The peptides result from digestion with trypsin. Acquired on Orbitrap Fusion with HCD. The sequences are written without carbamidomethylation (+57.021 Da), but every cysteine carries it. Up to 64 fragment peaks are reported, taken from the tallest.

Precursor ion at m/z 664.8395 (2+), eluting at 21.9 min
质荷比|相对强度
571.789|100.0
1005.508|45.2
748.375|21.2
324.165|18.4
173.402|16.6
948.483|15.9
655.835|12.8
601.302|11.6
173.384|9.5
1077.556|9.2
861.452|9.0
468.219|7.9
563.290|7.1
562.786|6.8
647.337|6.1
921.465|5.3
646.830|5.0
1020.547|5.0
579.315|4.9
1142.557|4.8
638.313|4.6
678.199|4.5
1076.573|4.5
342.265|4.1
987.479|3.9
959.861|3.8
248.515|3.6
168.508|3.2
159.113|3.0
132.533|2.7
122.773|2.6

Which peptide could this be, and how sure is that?
SVHGSLFGSANPR 99%

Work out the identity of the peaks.
- 601.302: y6
- 748.375: y7 +F
- 861.452: y8 +L
- 948.483: y9 +S
- 1005.508: y10 +G
- 1142.557: y11 +H
- 571.789: y11^2
- 324.165: b3 +SVH
- 468.219: b5 +GS
- 562.786: y11-H2O^2
- 563.290: b6-H2O
- 159.113: a2
- 655.835: precursor-H2O^2

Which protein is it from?
Putative alcohol dehydrogenase D (adhD, A0A0D8FUA1), residues 307 to 319.

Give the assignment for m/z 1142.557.
For m/z 1142.557, the assignment is y11: the last 11 residues (HGSLFGSANPR), charge 1+.

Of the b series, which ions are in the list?
b3 and b5.

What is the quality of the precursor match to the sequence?
With a calculated m/z of 664.8389, the error comes to +0.9 ppm.